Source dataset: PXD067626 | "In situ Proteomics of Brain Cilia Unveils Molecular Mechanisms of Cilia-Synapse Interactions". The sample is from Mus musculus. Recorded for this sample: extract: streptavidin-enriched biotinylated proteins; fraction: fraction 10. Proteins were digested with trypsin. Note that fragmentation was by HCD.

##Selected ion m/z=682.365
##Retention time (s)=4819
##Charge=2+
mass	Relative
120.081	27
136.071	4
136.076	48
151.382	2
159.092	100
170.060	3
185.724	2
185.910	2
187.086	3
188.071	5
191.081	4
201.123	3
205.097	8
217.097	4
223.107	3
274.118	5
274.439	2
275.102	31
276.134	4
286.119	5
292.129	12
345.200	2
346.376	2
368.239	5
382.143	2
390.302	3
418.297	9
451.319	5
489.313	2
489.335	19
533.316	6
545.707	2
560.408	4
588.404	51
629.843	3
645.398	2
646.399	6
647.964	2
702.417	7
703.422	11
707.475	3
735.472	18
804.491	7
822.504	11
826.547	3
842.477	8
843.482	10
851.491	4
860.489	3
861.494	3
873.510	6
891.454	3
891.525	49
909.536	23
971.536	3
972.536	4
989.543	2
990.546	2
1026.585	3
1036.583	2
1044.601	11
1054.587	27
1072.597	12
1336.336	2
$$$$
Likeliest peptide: (+304.21)-IAVFSSYWS (very high, 99%)
Modified residues: a TMTpro tag on the N-terminus
Calculated mass: 1362.7144 Da
Cleavages seen: 7 of 8
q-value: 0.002
From protein: Protein rogdi homolog (Rogdi, Q3TDK6)
Measured neutral mass: 1362.715 Da
Ions assigned: 120.081 is imm(F) | 136.076 is imm(Y) | 159.092 is imm(W) | 274.118 is y2-H2O | 292.129 is y2 | 390.302 is a1 | 418.297 is b1 | 489.335 is b2 | 560.408 is a3 | 588.404 is b3 | 707.475 is a4 | 735.472 is b4 | 804.491 is b5-H2O | 822.504 is b5 | 891.525 is b6-H2O | 909.536 is b6 | 1044.601 is a7 | 1054.587 is b7-H2O | 1072.597 is b7